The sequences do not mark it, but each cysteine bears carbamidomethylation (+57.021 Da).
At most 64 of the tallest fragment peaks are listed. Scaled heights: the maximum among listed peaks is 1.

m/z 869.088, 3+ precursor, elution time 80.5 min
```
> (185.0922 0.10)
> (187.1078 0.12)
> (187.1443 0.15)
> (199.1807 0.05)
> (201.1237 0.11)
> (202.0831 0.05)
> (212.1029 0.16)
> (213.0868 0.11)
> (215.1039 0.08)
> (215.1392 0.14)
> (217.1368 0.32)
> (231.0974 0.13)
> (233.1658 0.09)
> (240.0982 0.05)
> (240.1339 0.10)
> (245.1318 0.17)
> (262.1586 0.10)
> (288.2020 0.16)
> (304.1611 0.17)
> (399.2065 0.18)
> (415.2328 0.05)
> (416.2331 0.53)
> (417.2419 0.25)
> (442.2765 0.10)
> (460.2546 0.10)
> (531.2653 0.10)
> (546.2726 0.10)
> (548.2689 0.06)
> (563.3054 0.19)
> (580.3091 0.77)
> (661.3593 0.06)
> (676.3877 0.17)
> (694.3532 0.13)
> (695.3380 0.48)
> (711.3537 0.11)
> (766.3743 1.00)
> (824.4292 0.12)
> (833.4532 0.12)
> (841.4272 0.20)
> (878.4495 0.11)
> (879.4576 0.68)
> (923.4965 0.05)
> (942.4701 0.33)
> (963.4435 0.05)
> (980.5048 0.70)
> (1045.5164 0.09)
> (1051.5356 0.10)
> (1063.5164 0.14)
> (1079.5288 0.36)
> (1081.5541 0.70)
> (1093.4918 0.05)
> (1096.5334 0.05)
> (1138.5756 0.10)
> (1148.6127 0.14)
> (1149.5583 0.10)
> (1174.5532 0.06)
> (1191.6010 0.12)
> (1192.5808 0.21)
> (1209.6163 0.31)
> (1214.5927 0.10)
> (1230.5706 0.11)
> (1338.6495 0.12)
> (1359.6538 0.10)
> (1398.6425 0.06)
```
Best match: MLK[+43.0058]FLSSNSDTEQTTLADYIER
Assignment confidence: 90%
Modified residues: carbamylation on K3
Explained intensity: 66%
Cleavages seen: 15 of 21
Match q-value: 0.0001
Organism: Dreissena polymorpha
Precursor neutral mass: 2604.242 Da
Peak identities:
304.1611,y2
417.2419,y3
580.3091,y4
695.3380,y5
766.3743,y6
879.4576,y7
980.5048,y8
1081.5541,y9
1209.6163,y10
1338.6495,y11
245.1318,b2
416.2331,b3
563.3054,b4
676.3877,b5
1051.5356,b9
1191.6010,y10-H2O
1192.5808,y10-NH3
711.3537,y12-H2O++
399.2065,b3-NH3
546.2726,b4-NH3
217.1368,a2
187.1443,internal TL-CO
201.1237,internal LS
202.0831,internal SN
213.0868,internal TE-H2O
215.1392,internal TL
231.0974,internal TE

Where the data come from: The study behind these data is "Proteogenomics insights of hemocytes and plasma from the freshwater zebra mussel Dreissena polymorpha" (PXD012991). Taxon: Dreissena polymorpha. Proteolysis was carried out with trypsin. Acquired on Q Exactive.